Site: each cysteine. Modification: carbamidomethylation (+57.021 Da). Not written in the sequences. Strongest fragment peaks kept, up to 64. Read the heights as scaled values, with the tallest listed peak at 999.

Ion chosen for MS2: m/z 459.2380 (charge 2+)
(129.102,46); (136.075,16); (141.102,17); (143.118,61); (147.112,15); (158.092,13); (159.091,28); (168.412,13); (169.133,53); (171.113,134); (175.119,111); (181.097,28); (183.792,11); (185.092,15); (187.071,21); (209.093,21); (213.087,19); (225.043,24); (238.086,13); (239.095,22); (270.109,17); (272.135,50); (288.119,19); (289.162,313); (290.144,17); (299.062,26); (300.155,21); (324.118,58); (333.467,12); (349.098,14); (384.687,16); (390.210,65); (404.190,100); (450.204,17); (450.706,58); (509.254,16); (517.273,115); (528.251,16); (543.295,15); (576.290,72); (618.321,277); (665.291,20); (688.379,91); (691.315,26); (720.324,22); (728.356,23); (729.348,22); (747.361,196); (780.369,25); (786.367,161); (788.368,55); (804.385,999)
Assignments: {"y1+ +R": 175.12, "y2+ +N": 289.16, "y3+ +D": 404.19, "y4+ +L": 517.27, "y5+ +T": 618.32, "y6+ +E": 747.36, "y7+ +G": 804.39, "b2+ +IG": 171.11, "b3+ +E": 300.16, "y1-NH3+": 158.09, "y2-NH3+": 272.14, "y6-H2O+": 729.35, "y7-H2O+": 786.37, "a2+": 143.12, "int. GE": 187.07, "int. GET-H2O": 270.11, "int. GET": 288.12}
Match: IGETLDNR [99%]
Chemical formula: C37H64N12O15 | Calculated monoisotopic mass: 916.4614 Da | Error: +0.0 ppm | Intensity explained: 72% | Cleavages seen: 7 of 7 | Protein match: Serine/threonine-protein kinase PRP4 homolog (LOC113508107, A0A7E5X158) | Organism: Trichoplusia ni | Measured neutral mass: 916.461 Da

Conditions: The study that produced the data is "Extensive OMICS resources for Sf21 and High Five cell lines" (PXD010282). Species in the dataset: Spodoptera frugiperda and Trichoplusia ni. Proteolysis was carried out with trypsin. Fragment peaks have been charge-reduced to 1+ wherever their charge could be determined.